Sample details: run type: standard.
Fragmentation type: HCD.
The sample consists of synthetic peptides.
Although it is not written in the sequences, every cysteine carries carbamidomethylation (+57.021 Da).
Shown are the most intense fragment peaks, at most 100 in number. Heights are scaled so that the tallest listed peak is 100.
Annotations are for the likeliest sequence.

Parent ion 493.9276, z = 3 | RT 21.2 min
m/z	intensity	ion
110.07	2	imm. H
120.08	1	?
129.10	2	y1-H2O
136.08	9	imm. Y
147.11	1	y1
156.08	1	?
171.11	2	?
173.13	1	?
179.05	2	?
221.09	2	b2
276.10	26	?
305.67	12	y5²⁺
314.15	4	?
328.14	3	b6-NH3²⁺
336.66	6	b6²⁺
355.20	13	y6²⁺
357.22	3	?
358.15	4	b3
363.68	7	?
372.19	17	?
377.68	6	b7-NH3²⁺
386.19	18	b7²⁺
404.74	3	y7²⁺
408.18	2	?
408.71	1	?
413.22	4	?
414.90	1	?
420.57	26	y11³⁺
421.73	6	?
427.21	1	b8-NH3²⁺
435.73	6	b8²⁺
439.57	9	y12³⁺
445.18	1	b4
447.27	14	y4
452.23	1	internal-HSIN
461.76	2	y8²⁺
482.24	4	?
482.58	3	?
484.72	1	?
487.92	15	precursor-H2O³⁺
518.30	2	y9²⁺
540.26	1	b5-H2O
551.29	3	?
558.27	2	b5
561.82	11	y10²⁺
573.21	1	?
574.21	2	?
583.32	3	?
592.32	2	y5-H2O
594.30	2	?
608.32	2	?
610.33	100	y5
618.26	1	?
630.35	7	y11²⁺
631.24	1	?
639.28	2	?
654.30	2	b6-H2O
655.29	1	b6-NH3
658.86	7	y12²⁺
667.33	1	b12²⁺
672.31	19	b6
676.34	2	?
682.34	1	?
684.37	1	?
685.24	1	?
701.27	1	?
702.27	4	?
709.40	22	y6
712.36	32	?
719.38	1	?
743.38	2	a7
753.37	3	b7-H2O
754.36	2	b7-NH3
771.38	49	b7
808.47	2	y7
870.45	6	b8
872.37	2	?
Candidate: YGHSINVVYSRGK
How sure: confident
Mods: none
Formula: C66H102N20O19
Monoisotopic mass: 1478.7630 Da
Error: -1.4 ppm
Explained intensity: 73%
Bond coverage: 10 of 12
Measured neutral mass: 1478.761 Da